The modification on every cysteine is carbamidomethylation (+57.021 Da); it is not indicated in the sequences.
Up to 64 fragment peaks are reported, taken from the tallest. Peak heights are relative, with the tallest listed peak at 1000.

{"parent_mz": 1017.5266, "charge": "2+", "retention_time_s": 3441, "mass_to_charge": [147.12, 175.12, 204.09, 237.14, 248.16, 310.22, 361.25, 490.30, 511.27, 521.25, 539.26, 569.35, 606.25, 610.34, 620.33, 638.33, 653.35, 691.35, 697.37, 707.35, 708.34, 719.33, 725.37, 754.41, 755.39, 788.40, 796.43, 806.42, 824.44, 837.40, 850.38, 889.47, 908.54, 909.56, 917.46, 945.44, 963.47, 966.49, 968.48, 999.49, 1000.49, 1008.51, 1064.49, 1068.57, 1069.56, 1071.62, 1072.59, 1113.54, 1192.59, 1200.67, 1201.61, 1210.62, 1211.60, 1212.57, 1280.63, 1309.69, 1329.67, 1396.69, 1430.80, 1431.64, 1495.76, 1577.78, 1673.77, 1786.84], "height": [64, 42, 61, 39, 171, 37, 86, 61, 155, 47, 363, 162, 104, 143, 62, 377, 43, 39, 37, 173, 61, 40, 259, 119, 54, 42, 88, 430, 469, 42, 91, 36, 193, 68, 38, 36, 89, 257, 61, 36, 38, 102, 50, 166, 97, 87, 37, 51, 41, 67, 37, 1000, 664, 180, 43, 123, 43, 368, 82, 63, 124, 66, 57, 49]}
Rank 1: VTGSGHVSVPFPDTYEITK
Estimated probability: 99%
PTMs: none
Precursor error: +13.8 ppm
Intensity explained: 68%
Taxon: Homo sapiens
Precursor neutral mass: 2033.039 Da
Termini: one end was not made by the enzyme
Marked peaks:
mz,ion
147.12,y1
237.14,int. HV
248.16,y2
361.25,y3
490.30,y4
511.27,a6
521.25,b6-H2O
539.26,b6
610.34,a7
620.33,b7-H2O
638.33,b7
653.35,y5
691.35,b14++
697.37,a8
707.35,b8-H2O
719.33,int. PDTYEI
725.37,b8
754.41,y6
796.43,a9
806.42,b9-H2O
824.44,b9
837.40,b16++
917.46,y17++
966.49,y8
1008.51,prec-H2O++
1068.57,b11
1113.54,y9
1192.59,y10-H2O
1210.62,y10
1280.63,b13
1309.69,y11
1396.69,y12
1495.76,y13
1673.77,b16
1786.84,b17

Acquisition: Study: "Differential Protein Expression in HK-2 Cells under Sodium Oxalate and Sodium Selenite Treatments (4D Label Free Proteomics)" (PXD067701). The sample was sourced from Homo sapiens. The sample: strain: HK-2; material: cells. Protein cleavage by trypsin. How were the spectra acquired? On Q Exactive, using HCD.